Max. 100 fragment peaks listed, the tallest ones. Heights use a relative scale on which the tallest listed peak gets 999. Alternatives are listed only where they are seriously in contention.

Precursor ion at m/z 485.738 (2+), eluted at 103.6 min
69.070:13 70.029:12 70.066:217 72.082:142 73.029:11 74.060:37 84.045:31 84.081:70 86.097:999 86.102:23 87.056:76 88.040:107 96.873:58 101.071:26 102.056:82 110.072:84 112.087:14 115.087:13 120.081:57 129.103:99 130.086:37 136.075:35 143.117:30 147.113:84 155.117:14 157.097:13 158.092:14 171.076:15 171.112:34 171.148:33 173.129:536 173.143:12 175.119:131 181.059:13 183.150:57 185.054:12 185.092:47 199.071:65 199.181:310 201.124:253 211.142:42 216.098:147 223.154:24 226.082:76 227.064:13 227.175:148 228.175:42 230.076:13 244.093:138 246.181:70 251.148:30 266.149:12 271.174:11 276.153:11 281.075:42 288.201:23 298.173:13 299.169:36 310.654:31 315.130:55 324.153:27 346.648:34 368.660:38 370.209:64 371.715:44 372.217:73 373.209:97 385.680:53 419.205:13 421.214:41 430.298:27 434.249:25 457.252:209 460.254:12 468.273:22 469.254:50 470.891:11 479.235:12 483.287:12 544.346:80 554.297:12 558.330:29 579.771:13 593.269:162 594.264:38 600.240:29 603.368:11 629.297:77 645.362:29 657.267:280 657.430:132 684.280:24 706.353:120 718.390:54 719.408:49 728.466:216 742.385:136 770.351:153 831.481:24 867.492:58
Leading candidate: SLIGDYM[+15.9949]R (prob. 0.95)
Mods: oxidation on M7; Elemental formula: C41H67N11O14S; Bond coverage: 4 of 7; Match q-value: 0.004
Labelled peaks: 175.119 -> y1 +R | 600.240 -> y4 +DYM[+15.9949] | 657.267 -> y5 +G | 770.351 -> y6 +I | 385.680 -> y6^2 | 201.124 -> b2 +SL | 158.092 -> y1-17 | 593.269 -> y5-64 | 706.353 -> y6-64 | 173.129 -> a2 | 86.097 -> imm L/I | 88.040 -> imm D | 112.087 -> imm R-17 | 136.075 -> imm Y
Likely interfering peptide: NEALNAIVK (2+), giving 147.113 -> y1 | 244.093 -> b2 | 246.181 -> y2 | 315.130 -> b3 | 544.346 -> y5 | 657.430 -> y6 | 728.466 -> y7

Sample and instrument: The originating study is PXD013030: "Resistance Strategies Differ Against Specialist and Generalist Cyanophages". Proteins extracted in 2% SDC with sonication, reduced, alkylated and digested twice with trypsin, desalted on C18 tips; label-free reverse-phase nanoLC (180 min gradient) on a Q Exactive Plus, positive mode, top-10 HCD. Recorded for this sample: organism: Synechococcus; treatment: cyanophage infection. Peptides were produced with trypsin as the protease. Ion dissociation was performed by HCD.